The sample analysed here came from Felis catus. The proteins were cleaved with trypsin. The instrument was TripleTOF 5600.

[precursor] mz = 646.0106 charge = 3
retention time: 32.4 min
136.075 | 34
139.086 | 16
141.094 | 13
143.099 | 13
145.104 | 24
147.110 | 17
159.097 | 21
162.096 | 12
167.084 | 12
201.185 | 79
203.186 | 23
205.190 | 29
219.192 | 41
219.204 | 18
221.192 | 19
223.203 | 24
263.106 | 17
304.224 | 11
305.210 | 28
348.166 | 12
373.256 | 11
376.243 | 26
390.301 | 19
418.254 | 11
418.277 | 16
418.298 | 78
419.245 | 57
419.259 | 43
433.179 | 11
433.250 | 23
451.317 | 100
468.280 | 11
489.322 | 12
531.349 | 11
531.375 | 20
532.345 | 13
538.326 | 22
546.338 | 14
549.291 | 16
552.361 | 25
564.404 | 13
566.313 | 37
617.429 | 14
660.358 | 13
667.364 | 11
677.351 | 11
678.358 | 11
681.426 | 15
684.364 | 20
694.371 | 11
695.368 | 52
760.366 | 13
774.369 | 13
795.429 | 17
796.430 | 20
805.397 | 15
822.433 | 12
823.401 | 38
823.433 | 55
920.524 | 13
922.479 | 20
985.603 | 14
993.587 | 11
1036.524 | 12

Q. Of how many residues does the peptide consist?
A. 11 residues.

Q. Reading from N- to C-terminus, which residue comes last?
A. Lysine, i.e. K.

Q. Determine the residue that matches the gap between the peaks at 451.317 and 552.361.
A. Observed 101.044, residue mass 101.048, matched to threonine (T).

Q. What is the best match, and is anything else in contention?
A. [iTRAQ8plex]-NFEQVAFDETK[iTRAQ8plex] [very strong]

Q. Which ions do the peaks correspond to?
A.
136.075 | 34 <?>
139.086 | 16 <?>
141.094 | 13 <?>
143.099 | 13 <?>
145.104 | 24 <?>
147.110 | 17 <?>
159.097 | 21 <?>
162.096 | 12 <?>
167.084 | 12 <?>
201.185 | 79 <?>
203.186 | 23 <?>
205.190 | 29 <?>
219.192 | 41 <?>
219.204 | 18 <?>
221.192 | 19 <?>
223.203 | 24 <?>
263.106 | 17 <?>
304.224 | 11 <?>
305.210 | 28 <cleaved tag>
348.166 | 12 <?>
373.256 | 11 <?>
376.243 | 26 <?>
390.301 | 19 <?>
418.254 | 11 <?>
418.277 | 16 <?>
418.298 | 78 <?>
419.245 | 57 <?>
419.259 | 43 <b1>
433.179 | 11 <?>
433.250 | 23 <?>
451.317 | 100 <y1>
468.280 | 11 <?>
489.322 | 12 <?>
531.349 | 11 <?>
531.375 | 20 <?>
532.345 | 13 <?>
538.326 | 22 <a2>
546.338 | 14 <?>
549.291 | 16 <b2-NH3>
552.361 | 25 <y2>
564.404 | 13 <?>
566.313 | 37 <b2>
617.429 | 14 <?>
660.358 | 13 <?>
667.364 | 11 <a3>
677.351 | 11 <b3-H2O>
678.358 | 11 <?>
681.426 | 15 <?>
684.364 | 20 <?>
694.371 | 11 <?>
695.368 | 52 <b3>
760.366 | 13 <?>
774.369 | 13 <?>
795.429 | 17 <a4>
796.430 | 20 <y4>
805.397 | 15 <?>
822.433 | 12 <?>
823.401 | 38 <?>
823.433 | 55 <b4>
920.524 | 13 <?>
922.479 | 20 <b5>
985.603 | 14 <?>
993.587 | 11 <?>
1036.524 | 12 <?>

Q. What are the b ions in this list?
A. b1, b2, b3, b4 and b5.